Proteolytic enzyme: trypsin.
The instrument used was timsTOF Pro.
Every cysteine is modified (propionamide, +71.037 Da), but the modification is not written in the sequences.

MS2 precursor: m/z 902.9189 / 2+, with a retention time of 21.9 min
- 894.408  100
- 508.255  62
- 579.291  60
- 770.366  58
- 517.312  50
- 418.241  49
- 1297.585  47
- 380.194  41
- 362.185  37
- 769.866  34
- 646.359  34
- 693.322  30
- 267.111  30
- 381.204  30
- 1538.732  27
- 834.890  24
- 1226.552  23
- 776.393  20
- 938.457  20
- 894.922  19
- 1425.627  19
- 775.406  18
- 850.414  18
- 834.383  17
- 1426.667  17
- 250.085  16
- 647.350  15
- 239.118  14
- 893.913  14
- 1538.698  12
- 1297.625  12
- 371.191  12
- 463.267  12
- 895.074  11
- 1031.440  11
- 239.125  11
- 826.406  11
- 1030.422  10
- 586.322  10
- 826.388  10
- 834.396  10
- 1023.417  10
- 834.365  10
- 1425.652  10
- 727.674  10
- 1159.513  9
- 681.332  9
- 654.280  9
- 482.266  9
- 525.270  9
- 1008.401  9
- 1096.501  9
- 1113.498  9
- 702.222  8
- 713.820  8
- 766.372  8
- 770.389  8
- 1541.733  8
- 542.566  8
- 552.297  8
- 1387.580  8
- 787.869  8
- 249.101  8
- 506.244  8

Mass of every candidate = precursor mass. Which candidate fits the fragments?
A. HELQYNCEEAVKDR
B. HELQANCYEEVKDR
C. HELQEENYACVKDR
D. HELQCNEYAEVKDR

B. Matched b and y ions stand at 11 for A, 18 for B, 11 for C and 12 for D.

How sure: 0.99
Ions assigned: [(418.24, "y3"), (517.31, "y4"), (646.36, "y5"), (775.41, "y6"), (938.46, "y7"), (1226.55, "y9"), (1297.59, "y10"), (1425.65, "y11"), (1538.73, "y12"), (769.87, "y12++"), (834.38, "y13++"), (267.11, "b2"), (380.19, "b3"), (508.26, "b4"), (579.29, "b5"), (693.32, "b6"), (1030.42, "b8"), (1387.58, "b11"), (249.10, "b2-H2O"), (362.19, "b3-H2O"), (239.12, "a2"), (893.91, "precursor-H2O++"), (894.41, "precursor-NH3++"), (371.19, "int ELQ"), (770.37, "y12++ iso1"), (834.89, "y13++ iso1"), (1426.67, "y11 iso1")]